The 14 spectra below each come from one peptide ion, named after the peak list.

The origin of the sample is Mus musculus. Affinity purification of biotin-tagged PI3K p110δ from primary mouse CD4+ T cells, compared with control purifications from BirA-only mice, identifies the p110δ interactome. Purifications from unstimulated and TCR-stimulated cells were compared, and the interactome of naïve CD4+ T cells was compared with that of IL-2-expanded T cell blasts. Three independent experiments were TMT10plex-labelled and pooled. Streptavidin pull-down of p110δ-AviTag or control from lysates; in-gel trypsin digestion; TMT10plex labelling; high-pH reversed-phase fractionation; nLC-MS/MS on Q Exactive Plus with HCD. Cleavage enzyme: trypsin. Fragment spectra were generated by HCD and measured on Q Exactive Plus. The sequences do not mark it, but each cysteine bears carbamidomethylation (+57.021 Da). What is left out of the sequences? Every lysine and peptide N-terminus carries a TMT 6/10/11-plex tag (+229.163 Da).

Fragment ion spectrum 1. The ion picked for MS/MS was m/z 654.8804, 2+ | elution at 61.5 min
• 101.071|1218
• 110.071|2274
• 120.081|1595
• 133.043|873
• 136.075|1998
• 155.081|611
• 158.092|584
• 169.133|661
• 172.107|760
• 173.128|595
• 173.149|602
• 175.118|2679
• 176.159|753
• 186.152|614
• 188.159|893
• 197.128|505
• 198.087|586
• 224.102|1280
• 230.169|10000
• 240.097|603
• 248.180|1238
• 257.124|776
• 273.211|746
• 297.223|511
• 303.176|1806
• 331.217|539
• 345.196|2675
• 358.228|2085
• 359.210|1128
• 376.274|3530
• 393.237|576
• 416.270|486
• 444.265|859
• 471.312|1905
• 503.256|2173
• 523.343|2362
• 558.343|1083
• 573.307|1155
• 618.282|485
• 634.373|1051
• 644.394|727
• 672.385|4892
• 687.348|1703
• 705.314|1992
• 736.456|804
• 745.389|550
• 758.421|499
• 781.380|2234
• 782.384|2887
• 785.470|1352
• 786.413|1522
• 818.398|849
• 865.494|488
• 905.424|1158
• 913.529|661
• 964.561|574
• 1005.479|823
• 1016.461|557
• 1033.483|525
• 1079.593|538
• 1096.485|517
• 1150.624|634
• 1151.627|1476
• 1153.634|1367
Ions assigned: 120.08: immonium F, 230.17: intact tag, 345.20: b1, 376.27: y1, 416.27: a2, 444.27: b2, 523.34: y2, 573.31: b3, 687.35: b4, 736.46: y4, 758.42: a5, 786.41: b5, 865.49: y5, 964.56: y6
Peptide matches:
  DVENVFK [99%]
Bonds covered: 6 of 6; Measured neutral mass: 1307.746 Da

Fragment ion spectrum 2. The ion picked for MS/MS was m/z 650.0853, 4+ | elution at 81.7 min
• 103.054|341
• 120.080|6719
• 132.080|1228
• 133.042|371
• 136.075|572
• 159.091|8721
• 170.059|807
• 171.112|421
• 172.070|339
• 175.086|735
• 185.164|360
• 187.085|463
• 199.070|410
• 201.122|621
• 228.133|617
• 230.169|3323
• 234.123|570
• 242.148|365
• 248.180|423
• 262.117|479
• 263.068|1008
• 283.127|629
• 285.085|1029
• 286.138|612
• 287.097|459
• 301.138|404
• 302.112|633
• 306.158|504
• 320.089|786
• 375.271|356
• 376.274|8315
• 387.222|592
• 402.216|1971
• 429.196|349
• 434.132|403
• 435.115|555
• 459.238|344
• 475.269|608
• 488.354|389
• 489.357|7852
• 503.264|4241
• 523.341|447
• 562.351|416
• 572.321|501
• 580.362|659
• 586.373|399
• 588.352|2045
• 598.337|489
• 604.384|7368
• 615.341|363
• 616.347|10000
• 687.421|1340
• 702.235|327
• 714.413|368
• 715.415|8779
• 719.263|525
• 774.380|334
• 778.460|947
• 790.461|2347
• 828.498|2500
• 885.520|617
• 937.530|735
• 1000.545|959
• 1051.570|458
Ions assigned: 120.08: immonium F, 159.09: immonium W, 171.11: int(LG), 172.07: int(GN), 228.13: int(NL), 230.17: intact tag, 234.12: int(NF-CO), 262.12: int(NF), 263.07: int(DM[Oxidation]), 286.14: int(LGD), 287.10: int(DGN), 302.11: int(WD), 320.09: int(GDM[Oxidation]), 376.27: y1, 387.22: y4-NH3²⁺, 402.22: b2, 434.13: int(M[Oxidation]DGN), 435.12: int(GDM[Oxidation]D), 475.27: a3, 489.36: y2, 503.26: b3, 586.37: y3-H2O, 588.35: a4, 598.34: b4-H2O, 604.38: y3, 616.35: b4, 687.42: a5, 715.42: b5, 790.46: y4, 828.50: b6, 885.52: b7, 937.53: y5, 1000.55: b8, 1051.57: y6
Peptide matches:
  GDTLVLGDM[Oxidation]DGNLNFWDLK [99%]
Bonds covered: 13 of 18; Measured neutral mass: 2596.312 Da

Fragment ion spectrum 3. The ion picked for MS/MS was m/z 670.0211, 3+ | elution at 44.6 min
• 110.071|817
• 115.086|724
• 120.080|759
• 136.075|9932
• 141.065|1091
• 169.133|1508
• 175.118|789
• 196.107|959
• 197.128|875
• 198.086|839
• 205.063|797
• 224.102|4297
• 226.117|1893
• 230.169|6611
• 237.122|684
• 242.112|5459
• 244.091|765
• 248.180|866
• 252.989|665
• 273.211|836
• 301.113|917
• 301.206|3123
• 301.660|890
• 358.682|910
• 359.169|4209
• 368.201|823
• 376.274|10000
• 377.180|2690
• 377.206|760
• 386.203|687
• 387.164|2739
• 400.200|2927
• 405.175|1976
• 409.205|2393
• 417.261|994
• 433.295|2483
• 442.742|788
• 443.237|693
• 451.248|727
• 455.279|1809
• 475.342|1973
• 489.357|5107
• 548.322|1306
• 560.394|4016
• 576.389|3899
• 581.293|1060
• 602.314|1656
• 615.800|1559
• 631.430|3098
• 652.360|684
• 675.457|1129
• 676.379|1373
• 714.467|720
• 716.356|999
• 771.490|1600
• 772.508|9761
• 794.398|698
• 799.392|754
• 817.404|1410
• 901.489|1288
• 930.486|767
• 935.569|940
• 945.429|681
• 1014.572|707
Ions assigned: 230.17: intact tag, 273.21: a1, 301.11: int(DQG), 301.21: b1, 376.27: y1, 455.28: b3, 489.36: y2, 560.39: y3, 602.31: b4, 631.43: y4, 652.36: b5-CH4SO, 714.47: y5-CH4SO, 716.36: b5, 771.49: y6-CH4SO, 799.39: b6-H2O, 817.40: b6, 930.49: b7, 1014.57: y8-CH4SO
Peptide matches:
  APGM[Oxidation]NTIDQGM[Oxidation]AALK [99%]
Bonds covered: 10 of 14; Measured neutral mass: 2007.041 Da

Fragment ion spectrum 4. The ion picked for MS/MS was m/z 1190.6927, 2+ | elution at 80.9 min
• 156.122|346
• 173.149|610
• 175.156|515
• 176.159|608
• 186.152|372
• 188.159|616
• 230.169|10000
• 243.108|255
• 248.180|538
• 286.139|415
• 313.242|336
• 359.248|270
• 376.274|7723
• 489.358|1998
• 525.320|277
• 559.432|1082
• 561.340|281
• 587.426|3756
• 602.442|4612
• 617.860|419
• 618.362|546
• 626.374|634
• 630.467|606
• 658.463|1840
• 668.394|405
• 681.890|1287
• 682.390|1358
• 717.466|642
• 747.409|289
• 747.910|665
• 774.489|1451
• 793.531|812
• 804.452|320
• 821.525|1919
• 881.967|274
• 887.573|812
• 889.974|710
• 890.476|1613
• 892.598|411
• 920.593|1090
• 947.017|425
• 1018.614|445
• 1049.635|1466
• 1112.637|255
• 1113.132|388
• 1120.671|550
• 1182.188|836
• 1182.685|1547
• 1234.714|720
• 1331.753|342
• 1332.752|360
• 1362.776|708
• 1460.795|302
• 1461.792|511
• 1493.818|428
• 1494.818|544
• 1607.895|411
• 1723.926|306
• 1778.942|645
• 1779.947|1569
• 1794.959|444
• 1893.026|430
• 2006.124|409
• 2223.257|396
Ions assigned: 230.17: intact tag, 243.11: int(NQ), 286.14: int(LGD), 359.25: y1-NH3, 376.27: y1, 489.36: y2, 559.43: a1, 587.43: b1, 602.44: y3, 617.86: b7²⁺, 618.36: b7²⁺ 13C, 630.47: a2, 658.46: b2, 681.89: b8²⁺, 682.39: b8²⁺ 13C, 717.47: y4, 747.41: b9²⁺, 774.49: y5, 793.53: a3, 821.53: b3, 887.57: y6, 889.97: b12²⁺, 892.60: a4, 920.59: b4, 1018.61: y7, 1049.64: b5, 1120.67: b6, 1182.19: precursor-NH3²⁺, 1182.69: precursor-NH3²⁺ 13C, 1234.71: b7, 1331.75: y10, 1332.75: y10 13C, 1362.78: b8, 1460.80: y11, 1461.79: y11 13C, 1493.82: b9, 1494.82: b9 13C, 1778.94: b12
Peptide matches:
  KAYVEANQMLGDLIK [99%]
Bonds covered: 14 of 14; Measured neutral mass: 2379.371 Da

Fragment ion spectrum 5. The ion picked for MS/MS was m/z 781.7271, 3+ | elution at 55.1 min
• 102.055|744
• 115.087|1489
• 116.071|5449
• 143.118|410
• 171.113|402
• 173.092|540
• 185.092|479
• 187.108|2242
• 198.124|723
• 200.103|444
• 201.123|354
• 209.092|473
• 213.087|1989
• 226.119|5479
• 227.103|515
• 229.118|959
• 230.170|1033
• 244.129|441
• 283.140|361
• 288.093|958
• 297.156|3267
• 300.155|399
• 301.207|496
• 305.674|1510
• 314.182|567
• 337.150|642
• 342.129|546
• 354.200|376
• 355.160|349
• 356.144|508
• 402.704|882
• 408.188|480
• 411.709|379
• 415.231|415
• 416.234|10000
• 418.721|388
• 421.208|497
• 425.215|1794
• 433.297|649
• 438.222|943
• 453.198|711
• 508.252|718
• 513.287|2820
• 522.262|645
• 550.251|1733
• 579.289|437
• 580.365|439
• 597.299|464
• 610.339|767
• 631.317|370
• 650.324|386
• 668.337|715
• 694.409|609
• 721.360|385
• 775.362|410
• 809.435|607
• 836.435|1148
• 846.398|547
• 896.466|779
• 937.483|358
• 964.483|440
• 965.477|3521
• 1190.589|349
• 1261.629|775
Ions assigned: 102.06: immonium E, 116.07: y1, 187.11: y2, 226.12: int(TAA-H2O), 230.17: intact tag, 244.13: int(TAA), 297.16: int(PQA), 300.16: int(AVE), 301.21: b1, 337.15: int(EPQ-H2O), 355.16: int(EPQ), 356.14: int(PEE), 416.23: b2, 421.21: int(PPPE), 425.22: int(QAPQ), 453.20: int(PPEE), 513.29: b3, 550.25: int(PPPEE), 597.30: int(PQAQTA), 610.34: b4, 836.44: b6, 937.48: a7, 965.48: b7, 1190.59: b9, 1261.63: b10
Peptide matches:
  ADPPPEEPQAPQAQTAAVEAP [99%]
Bonds covered: 10 of 20; Measured neutral mass: 2342.159 Da

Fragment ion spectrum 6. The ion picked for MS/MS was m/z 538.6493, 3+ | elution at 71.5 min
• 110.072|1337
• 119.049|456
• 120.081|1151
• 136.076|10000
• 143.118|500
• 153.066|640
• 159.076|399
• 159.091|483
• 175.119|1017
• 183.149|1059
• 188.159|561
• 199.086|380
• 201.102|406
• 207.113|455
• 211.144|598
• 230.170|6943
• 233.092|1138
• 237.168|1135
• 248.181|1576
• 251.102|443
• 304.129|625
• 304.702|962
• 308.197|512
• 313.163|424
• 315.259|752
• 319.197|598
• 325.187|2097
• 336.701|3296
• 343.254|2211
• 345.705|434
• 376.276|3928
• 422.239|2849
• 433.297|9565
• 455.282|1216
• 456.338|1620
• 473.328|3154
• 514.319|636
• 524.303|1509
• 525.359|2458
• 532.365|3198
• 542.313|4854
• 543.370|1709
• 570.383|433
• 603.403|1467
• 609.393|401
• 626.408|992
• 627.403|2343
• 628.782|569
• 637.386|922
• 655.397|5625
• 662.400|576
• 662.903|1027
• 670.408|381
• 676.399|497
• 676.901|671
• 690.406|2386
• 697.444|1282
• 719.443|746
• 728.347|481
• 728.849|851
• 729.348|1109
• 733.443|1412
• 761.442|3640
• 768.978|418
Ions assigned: 136.08: immonium Y, 230.17: intact tag, 315.26: a1, 343.25: b1, 376.28: y1, 433.30: y2, 456.34: b2, 525.36: b3-H2O, 532.37: y3, 543.37: b3, 603.40: y4, 626.41: b4-CH4SO, 690.41: b4, 697.44: b5-CH4SO, 733.44: a5, 761.44: b5
Peptide matches:
  LLSM[Oxidation]AYSAVGK [99%]
Bonds covered: 9 of 10; Measured neutral mass: 1612.926 Da

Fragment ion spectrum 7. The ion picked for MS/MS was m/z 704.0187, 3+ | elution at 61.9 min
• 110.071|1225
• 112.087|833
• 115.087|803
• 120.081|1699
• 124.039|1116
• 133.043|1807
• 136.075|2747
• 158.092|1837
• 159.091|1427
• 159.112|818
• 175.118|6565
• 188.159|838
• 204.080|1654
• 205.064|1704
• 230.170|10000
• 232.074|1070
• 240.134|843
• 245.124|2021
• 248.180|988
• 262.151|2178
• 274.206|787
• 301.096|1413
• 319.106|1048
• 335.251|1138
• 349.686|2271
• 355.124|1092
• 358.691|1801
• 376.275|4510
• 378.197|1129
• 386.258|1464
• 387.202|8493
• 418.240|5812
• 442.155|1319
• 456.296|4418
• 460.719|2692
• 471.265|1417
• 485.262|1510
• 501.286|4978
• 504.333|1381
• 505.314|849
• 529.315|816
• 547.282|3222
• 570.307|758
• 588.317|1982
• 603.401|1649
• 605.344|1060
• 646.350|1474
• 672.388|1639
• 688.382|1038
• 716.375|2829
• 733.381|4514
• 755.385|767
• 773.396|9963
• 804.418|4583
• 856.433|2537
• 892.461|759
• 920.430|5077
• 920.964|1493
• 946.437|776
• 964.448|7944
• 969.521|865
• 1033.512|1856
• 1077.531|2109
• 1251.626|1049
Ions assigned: 112.09: immonium R-NH3, 133.04: immonium C(cam), 158.09: y1-NH3, 175.12: y1, 204.08: int(CA-CO), 205.06: int(GM[Oxidation]), 230.17: intact tag, 232.07: int(CA), 245.12: y2-NH3, 262.15: y2, 301.10: int(CAS-H2O), 319.11: int(CAS), 386.26: b2, 387.20: int(LLC), 418.24: y4, 501.29: b3, 547.28: y5, 570.31: b4-H2O, 588.32: b4, 646.35: y6, 688.38: a5, 716.38: b5, 733.38: y7, 755.39: b6-H2O, 773.40: b6, 804.42: y8, 856.43: b7-CH4SO, 920.43: b7, 946.44: y9-H2O, 964.45: y9, 969.52: b8-CH4SO, 1033.51: b8, 1077.53: y10
Peptide matches:
  GVDSQGM[Oxidation]LLCASVEGVSR [99%]
Bonds covered: 15 of 17; Measured neutral mass: 2109.034 Da

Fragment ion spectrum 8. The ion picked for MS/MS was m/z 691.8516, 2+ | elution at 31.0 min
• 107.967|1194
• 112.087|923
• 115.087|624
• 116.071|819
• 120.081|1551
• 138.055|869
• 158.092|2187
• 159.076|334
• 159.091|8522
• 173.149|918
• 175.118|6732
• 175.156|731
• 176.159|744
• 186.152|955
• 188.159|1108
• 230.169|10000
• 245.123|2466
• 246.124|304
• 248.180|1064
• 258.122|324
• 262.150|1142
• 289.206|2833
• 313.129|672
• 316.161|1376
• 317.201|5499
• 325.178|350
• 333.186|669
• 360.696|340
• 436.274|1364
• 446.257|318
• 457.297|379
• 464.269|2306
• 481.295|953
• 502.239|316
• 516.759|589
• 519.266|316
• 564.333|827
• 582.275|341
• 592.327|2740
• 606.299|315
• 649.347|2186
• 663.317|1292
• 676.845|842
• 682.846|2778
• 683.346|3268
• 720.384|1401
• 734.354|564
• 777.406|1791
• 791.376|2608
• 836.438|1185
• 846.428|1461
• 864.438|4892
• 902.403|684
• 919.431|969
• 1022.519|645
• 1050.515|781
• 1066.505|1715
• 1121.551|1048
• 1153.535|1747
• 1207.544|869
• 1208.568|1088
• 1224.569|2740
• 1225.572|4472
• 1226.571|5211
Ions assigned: 112.09: immonium R-NH3, 120.08: immonium F, 158.09: y1-NH3, 159.08: int(AS), 159.09: immonium W, 175.12: y1, 230.17: intact tag, 245.12: y2-NH3, 258.12: int(WA), 262.15: y2, 289.21: a1, 316.16: y3-NH3, 317.20: b1, 333.19: y3, 436.27: a2, 446.26: b2-H2O, 464.27: b2, 502.24: y4-NH3, 519.27: y4, 564.33: a3, 592.33: b3, 606.30: y5, 649.35: b4, 663.32: y6, 682.85: precursor-H2O²⁺, 683.35: precursor-H2O²⁺ 13C, 720.38: b5, 734.35: y7, 777.41: b6, 791.38: y8, 836.44: a7, 846.43: b7-H2O, 864.44: b7, 902.40: y9-NH3, 919.43: y9, 1022.52: a8, 1050.52: b8, 1066.51: y10, 1121.55: b9
Peptide matches:
  SFQGAGSWASR [99%]
Bonds covered: 10 of 10; Measured neutral mass: 1381.689 Da

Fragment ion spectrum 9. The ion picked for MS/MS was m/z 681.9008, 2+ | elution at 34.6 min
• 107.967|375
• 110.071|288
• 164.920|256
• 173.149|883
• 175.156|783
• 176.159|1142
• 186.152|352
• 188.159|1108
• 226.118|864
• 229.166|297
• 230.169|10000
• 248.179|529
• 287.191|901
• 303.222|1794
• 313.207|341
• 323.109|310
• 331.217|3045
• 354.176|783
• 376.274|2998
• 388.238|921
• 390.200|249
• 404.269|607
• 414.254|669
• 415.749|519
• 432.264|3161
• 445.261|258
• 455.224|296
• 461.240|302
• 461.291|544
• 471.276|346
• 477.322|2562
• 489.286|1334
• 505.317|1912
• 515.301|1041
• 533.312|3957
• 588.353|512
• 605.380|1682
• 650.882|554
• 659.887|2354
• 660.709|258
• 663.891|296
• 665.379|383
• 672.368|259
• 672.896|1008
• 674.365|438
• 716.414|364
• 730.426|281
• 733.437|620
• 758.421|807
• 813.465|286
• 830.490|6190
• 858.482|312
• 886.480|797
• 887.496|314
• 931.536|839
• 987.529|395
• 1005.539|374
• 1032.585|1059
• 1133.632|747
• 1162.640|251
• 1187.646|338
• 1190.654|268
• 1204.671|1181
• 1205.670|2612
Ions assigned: 226.12: int(PQ), 230.17: intact tag, 303.22: a1, 331.22: b1, 354.18: int(PQQ), 376.27: y1, 404.27: a2, 414.25: b2-H2O, 415.75: y5²⁺, 432.26: b2, 455.22: int(TPQQ), 477.32: y2, 505.32: a3, 515.30: b3-H2O, 533.31: b3, 588.35: y3-NH3, 605.38: y3, 672.90: precursor-H2O²⁺, 716.41: y4-NH3, 730.43: a5, 733.44: y4, 758.42: b5, 813.47: y5-NH3, 830.49: y5, 858.48: a6, 886.48: b6, 931.54: y6, 987.53: b7, 1032.59: y7
Peptide matches:
  TTTPQQTK [99%]
Bonds covered: 7 of 7; Measured neutral mass: 1361.787 Da

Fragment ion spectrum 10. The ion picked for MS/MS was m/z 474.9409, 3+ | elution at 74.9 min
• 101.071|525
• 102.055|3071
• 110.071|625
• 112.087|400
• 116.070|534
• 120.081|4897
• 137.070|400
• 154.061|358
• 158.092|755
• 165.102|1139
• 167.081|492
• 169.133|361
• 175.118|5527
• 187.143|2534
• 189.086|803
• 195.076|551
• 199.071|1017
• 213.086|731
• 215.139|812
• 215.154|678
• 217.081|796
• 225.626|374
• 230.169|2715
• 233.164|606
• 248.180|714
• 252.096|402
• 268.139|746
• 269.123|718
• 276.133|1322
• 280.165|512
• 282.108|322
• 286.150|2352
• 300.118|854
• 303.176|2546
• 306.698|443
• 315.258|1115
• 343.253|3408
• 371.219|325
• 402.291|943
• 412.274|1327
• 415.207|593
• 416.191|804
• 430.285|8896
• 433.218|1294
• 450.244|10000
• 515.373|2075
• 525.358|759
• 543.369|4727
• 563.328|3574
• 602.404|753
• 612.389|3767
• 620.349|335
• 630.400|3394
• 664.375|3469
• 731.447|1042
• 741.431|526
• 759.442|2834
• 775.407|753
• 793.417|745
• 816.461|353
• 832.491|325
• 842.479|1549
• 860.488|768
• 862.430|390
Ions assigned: 101.07: immonium Q, 102.06: immonium E, 112.09: immonium R-NH3, 120.08: immonium F, 158.09: y1-NH3, 175.12: y1, 187.14: int(TL-CO), 189.09: int(SE-CO), 199.07: int(SE-H2O), 215.14: int(TL), 217.08: int(SE), 225.63: y3²⁺, 230.17: intact tag, 276.13: int(FQ), 286.15: y2-NH3, 303.18: y2, 315.26: a1, 343.25: b1, 402.29: a2, 412.27: b2-H2O, 430.29: b2, 433.22: y3-NH3, 450.24: y3, 515.37: a3, 525.36: b3-H2O, 543.37: b3, 563.33: y4, 602.40: a4, 612.39: b4-H2O, 630.40: b4, 664.38: y5, 731.45: a5, 741.43: b5-H2O, 759.44: b5, 775.41: y6-H2O, 793.42: y6, 832.49: a6, 842.48: b6-H2O, 860.49: b6, 862.43: y7-H2O
Peptide matches:
  LSLSETLFQR [99%]
Bonds covered: 9 of 9; Measured neutral mass: 1421.801 Da

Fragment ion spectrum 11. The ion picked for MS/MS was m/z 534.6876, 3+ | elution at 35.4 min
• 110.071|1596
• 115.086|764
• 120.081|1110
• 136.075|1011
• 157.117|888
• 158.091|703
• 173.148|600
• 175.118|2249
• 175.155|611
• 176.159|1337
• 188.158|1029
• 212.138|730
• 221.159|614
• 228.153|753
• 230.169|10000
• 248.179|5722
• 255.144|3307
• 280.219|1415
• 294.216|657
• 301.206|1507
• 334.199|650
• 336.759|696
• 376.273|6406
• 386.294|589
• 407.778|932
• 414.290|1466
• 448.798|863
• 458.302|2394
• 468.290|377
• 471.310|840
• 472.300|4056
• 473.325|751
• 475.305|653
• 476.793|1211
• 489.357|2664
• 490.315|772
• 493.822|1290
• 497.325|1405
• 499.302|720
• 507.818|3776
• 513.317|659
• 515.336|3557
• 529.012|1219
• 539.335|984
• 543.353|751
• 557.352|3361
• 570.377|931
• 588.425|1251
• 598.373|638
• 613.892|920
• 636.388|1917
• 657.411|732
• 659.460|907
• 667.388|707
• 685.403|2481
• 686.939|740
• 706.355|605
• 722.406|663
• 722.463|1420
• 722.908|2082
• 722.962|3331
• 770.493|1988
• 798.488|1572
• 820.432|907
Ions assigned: 230.17: intact tag, 294.22: b1²⁺, 376.27: y1, 407.78: b3²⁺, 472.30: b4²⁺, 489.36: y2, 499.30: b5-NH3²⁺, 507.82: b5²⁺, 529.01: precursor-NH3³⁺, 557.35: b6²⁺, 588.43: y3, 613.89: b7²⁺, 659.46: y4, 770.49: y5-H2O
Peptide matches:
  KLNEAVIK [99%]
Bonds covered: 6 of 7; Measured neutral mass: 1601.041 Da

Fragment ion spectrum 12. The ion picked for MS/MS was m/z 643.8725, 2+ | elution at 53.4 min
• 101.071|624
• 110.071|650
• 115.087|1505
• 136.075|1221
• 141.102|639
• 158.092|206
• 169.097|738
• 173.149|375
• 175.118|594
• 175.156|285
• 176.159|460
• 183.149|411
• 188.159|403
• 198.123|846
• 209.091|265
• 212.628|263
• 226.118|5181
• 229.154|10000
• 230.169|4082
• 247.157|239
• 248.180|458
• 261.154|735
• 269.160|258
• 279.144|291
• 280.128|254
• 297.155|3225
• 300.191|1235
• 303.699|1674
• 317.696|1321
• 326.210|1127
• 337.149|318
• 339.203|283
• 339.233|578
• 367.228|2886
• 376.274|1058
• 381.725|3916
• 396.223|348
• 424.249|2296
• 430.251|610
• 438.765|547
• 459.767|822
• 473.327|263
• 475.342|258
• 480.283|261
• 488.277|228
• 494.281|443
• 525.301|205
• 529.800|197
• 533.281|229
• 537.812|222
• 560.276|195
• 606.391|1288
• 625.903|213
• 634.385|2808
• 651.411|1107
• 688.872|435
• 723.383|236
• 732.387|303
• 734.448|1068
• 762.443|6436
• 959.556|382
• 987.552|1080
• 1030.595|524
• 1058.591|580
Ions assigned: 101.07: immonium Q, 110.07: immonium H, 141.10: int(AP-CO), 169.10: int(AP), 198.12: int(QP-CO), 226.12: int(QP), 229.15: y2, 230.17: intact tag, 297.16: int(PQA), 300.19: y3, 339.20: int(PLQ), 339.23: a1, 367.23: b1, 381.73: b5²⁺, 396.22: int(GPLQ), 424.25: b2, 430.25: b6²⁺, 494.28: b7²⁺, 525.30: y5, 529.80: b8²⁺, 606.39: a4, 634.39: b4, 734.45: a5, 762.44: b5, 959.56: a7, 987.55: b7, 1030.60: a8, 1058.59: b8
Peptide matches:
  HGPLQPQAPL [99%]
Bonds covered: 7 of 9; Measured neutral mass: 1285.730 Da

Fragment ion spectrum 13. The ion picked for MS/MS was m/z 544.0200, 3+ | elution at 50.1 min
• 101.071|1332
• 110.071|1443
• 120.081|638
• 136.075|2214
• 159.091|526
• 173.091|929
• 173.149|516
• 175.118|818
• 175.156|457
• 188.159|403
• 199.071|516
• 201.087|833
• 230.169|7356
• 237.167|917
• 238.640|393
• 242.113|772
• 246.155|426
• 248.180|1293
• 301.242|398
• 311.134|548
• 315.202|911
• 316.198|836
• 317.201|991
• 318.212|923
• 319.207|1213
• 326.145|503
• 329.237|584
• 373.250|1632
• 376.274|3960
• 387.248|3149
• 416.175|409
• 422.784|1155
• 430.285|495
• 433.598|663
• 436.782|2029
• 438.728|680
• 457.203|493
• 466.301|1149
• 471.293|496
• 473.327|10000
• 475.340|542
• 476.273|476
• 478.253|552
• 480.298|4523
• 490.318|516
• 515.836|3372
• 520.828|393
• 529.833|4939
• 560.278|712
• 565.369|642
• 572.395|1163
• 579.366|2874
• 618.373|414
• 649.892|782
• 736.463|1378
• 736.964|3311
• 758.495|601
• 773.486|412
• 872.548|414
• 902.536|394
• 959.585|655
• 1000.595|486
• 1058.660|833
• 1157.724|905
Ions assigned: 230.17: intact tag, 237.17: y2²⁺, 376.27: y1, 387.25: b3²⁺, 436.78: b4²⁺, 471.29: b5-H2O²⁺, 473.33: y2, 480.30: b5²⁺, 520.83: b6-H2O²⁺, 529.83: b6²⁺, 572.40: y3, 579.37: b7²⁺, 758.50: y5, 773.49: b3, 959.59: b5, 1058.66: b6, 1157.72: b7
Peptide matches:
  GKEVSVVPK [99%]
Bonds covered: 6 of 8; Measured neutral mass: 1629.038 Da

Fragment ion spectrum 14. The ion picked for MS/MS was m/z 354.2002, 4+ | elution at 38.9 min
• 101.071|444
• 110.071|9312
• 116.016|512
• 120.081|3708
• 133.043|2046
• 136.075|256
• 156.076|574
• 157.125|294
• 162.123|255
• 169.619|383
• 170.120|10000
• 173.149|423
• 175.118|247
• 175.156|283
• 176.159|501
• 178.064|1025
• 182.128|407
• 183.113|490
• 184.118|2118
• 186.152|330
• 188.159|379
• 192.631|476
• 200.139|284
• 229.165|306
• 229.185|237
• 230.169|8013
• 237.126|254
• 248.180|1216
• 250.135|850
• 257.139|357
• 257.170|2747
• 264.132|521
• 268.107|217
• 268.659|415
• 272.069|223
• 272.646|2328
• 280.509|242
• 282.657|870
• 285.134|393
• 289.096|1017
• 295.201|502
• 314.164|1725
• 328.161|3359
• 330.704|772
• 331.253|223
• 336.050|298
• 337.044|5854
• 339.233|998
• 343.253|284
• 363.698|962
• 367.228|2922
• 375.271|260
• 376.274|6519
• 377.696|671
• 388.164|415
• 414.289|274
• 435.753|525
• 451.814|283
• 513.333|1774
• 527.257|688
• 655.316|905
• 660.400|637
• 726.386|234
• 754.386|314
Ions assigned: 101.07: immonium Q, 110.07: immonium H, 120.08: immonium F, 133.04: immonium C(cam), 184.12: b1²⁺, 230.17: intact tag, 257.14: int(FH-CO), 257.17: y2²⁺, 264.13: b2²⁺, 285.13: int(FH), 289.10: int(CQ), 328.16: b3²⁺, 330.70: y3²⁺, 339.23: a1, 367.23: b1, 376.27: y1, 377.70: b4²⁺, 388.16: int(CQV), 435.75: y5-NH3²⁺, 513.33: y2, 527.26: b2, 655.32: b3, 660.40: y3, 726.39: a4, 754.39: b4
Peptide matches:
  HCQVFHK [99%]
Bonds covered: 6 of 6; Measured neutral mass: 1412.772 Da